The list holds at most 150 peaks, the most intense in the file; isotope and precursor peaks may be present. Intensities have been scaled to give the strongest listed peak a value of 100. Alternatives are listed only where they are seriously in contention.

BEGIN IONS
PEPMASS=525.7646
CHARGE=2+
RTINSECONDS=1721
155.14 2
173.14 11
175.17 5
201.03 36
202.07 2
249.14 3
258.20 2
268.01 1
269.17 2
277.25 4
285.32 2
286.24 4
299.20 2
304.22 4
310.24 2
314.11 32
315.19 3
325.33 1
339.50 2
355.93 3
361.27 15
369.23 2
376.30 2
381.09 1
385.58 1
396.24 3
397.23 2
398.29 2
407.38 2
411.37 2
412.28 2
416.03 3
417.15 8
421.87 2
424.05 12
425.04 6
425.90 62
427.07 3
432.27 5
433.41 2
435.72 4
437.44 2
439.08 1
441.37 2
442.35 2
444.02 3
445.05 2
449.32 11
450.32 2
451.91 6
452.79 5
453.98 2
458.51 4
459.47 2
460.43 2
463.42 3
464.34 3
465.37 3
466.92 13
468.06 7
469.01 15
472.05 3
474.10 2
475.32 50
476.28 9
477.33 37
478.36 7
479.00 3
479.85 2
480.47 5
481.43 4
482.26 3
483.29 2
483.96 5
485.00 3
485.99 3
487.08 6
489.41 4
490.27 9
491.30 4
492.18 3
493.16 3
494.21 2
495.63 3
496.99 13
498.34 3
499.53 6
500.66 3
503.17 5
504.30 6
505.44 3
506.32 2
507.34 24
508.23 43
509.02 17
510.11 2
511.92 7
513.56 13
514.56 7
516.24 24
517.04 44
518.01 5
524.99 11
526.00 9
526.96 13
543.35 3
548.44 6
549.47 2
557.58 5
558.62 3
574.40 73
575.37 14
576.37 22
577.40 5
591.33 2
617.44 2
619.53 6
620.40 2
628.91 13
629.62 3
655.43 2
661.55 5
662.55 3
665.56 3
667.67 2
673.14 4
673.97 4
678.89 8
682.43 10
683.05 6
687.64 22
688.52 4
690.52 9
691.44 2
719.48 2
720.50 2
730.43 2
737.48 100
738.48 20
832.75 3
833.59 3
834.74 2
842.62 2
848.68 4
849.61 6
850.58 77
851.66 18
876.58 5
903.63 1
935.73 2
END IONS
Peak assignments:
ion	m/z
y1	175.17
y2	304.22
y3	361.27
y4	475.32
y5	574.40
y6	737.48
y7	850.58
y7++	425.90
y8++	490.27
b2	201.03
b3	314.11
b4	477.33
b5	576.37
b6	690.52
b8	876.58
a2	173.14
a4	449.32
p-H2O++	517.04
y4 iso1	476.28
b4 iso1	478.36
y5 iso1	575.37
b5 iso1	577.40
b6 iso1	691.44
y6 iso1	738.48
y7 iso1	851.66
Rank 1: AELYVNGER (confidence 99%)
Modified residues: none | Elemental formula: C45H71N13O16 | Mass error: +0.5 ppm | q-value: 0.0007 | Taxon: Butyrivibrio fibrisolvens | Measured neutral mass: 1049.515 Da | Order taken from the database: none

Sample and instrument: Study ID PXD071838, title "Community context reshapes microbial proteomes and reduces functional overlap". The sample was digested using trypsin. Precursor fragmentation: CID. Expect fragment mass errors of up to 0.5 m/z.